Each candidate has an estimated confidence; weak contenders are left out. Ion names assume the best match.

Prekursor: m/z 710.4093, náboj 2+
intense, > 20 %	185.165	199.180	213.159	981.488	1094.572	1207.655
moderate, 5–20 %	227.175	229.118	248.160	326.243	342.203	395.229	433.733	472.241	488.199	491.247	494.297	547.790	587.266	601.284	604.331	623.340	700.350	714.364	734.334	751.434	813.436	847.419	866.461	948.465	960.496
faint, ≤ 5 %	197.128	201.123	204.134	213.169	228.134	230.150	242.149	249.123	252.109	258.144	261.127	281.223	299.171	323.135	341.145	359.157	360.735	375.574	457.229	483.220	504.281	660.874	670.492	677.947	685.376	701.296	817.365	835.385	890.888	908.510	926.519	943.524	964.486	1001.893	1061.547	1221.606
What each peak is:
ion	m/z
y2	248.160
y3	395.229
y4	494.297
y5	623.340
y6	751.434
y7	866.461
y7²⁺	433.733
y8	981.488
y8²⁺	491.247
y9	1094.572
y9²⁺	547.790
y10	1207.655
y10²⁺	604.331
y11²⁺	660.874
b2	213.159
b3	326.243
b8	926.519
y2-H2O	230.150
b8-H2O	908.510
a2	185.165
int II-CO	199.180
int LD-CO	201.123
int II	227.175
int LD	229.118
int FT	249.123
int KE	258.144
int ILD	342.203
int DDK	359.157
int ILDD	457.229
int LDDK	472.241
int DDKE	488.199
int KEVF	504.281
Candidates, best first:
1. VIILDDKEVFTK [confident]
Modifications: none
Precursor error: +1.4 ppm
Explained intensity: 78%
Source protein: Sulfide dehydrogenase, flavoprotein subunit (fccB-1, Q8KDN1)
Species: Chlorobaculum tepidum
Neutral mass: 1418.804 Da
Order not shown by the fragments: T11-K12

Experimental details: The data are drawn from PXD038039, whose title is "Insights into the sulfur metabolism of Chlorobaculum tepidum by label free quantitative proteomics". Taxon: Chlorobaculum tepidum TLS. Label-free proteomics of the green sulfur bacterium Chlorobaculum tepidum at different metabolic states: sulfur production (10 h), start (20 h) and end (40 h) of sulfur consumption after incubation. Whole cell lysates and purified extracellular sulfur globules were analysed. Recorded for this sample: material: whole cell lysate; time: 40 hours post incubation. Digestion protease: trypsin. Method used for fragmentation: HCD.